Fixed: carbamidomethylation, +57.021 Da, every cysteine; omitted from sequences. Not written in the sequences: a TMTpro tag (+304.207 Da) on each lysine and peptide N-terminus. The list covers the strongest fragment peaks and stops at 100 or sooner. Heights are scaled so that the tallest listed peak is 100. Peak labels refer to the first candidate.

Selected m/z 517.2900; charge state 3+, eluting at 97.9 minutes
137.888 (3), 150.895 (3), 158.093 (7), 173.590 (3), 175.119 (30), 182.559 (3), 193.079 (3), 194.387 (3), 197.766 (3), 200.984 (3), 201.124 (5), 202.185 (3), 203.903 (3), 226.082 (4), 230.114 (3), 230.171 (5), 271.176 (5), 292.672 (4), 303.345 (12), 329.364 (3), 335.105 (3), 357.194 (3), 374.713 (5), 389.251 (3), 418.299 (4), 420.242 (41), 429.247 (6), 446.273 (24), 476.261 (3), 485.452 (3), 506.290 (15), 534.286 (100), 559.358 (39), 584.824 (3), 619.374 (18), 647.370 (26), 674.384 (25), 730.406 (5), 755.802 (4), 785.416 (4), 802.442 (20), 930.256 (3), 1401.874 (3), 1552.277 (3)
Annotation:
175.119 y1
389.251 y3
446.273 y4
559.358 y5
674.384 y6
802.442 y7
420.242 b1
534.286 b2
647.370 b3
158.093 y1-NH3
271.176 y2-NH3
429.247 y4-NH3
785.416 y7-NH3
730.406 b4-H2O
506.290 a2
619.374 a3
230.114 int(TQ)
Sequence: DNLTQDLGTLR
Confidence in the match: high, 99%
Other candidates: n/a
PTMs: only the fixed ones
Chemical formula: C59[13C]7H113N17[15N]2O23
Monoisotopic mass: 1548.8432 Da
Precursor error: +3.2 ppm
Intensity explained: 79%
Bonds covered: 9 of 10
Protein match: Glial fibrillary acidic protein (Gfap, P47819)
Residues: 140-150
Protein's organism: Rattus norvegicus

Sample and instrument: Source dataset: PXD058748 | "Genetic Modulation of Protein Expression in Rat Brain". The sample was sourced from Rattus norvegicus. Recorded for this sample: material: whole brain. Enzyme used for proteolysis: trypsin. Instrument and fragmentation method: Orbitrap Fusion, HCD.